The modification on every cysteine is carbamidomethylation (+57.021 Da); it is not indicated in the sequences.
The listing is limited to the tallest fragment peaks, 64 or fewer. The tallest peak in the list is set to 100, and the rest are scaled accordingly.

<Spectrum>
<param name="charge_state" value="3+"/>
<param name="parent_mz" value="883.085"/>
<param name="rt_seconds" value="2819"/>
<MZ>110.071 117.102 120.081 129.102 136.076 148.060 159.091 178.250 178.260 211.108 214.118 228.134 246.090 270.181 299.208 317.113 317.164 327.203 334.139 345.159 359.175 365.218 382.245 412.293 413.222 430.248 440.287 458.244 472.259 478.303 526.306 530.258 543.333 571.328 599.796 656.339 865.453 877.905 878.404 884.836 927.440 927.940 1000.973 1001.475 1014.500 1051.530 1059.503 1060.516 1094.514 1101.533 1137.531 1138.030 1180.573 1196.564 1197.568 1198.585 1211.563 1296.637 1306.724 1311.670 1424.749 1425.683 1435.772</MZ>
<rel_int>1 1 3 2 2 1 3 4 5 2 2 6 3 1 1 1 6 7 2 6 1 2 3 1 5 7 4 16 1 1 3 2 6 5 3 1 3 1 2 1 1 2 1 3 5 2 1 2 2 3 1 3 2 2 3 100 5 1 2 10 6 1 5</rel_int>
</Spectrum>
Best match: VQFSWFVDDVEVHTAQTQPREE
Confidence: 0.60
Measured neutral mass: 2646.233 Da
Assignments:
110.071  H immonium
120.081  F immonium
148.060  y1+
159.091  W immonium
211.108  b2-NH3+
228.134  b2+
530.258  y4+
1059.503  y9+
1196.564  y10+
1197.568  y10+ isotope

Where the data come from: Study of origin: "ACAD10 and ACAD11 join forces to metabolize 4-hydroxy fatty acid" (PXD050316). The sample was sourced from Homo sapiens. Experimental condition: material: cell lysate affinity pull-down; extract: anti-HA pull-down. The digest was prepared with Glu-C. The measurements used Orbitrap Fusion Lumos as the mass spectrometer and HCD for fragmentation.